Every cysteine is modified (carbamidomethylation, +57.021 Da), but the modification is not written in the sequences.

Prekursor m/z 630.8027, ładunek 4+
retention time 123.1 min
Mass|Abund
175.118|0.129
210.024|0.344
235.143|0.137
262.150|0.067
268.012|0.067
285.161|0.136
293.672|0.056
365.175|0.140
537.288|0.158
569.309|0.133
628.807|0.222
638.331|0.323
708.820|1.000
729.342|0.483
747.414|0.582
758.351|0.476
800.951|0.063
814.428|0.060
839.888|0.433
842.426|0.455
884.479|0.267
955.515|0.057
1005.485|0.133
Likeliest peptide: LRGNQCIYVCADDAHGSAIMLR
Assignment confidence: fairly high, 90%
PTMs: only the fixed ones
Precursor error: -0.6 ppm
Cleavages seen: 10 of 21
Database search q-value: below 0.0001
Protein: Methionine--tRNA ligase (metG, Q88NV7)
Location: 40-61
Neutral mass: 2519.182 Da
Fragment annotation: 175.118 (y1); 285.161 (b5²⁺); 293.672 (y5-NH3²⁺); 365.175 (b6²⁺); 569.309 (b5); 628.807 (y12²⁺); 708.820 (y13²⁺); 729.342 (b6); 747.414 (y7); 758.351 (y14²⁺); 814.428 (a7); 839.888 (y15²⁺); 842.426 (b7); 884.479 (y8); 955.515 (y9); 1005.485 (b8)

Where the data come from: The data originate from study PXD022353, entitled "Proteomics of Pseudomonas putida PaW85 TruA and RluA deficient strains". Sample species: Pseudomonas putida KT2440. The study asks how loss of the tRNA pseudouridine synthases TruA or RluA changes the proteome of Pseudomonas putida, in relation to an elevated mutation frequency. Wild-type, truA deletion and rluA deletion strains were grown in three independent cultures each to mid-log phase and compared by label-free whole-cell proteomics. Recorded for this sample: strain: PaW85 (KT2440 isogenic); material: whole cells; genotype: rluA deletion; medium: M9 glucose + casamino acids; time: mid-log phase. Enzyme used for proteolysis: trypsin. MS instrument: LTQ Orbitrap XL.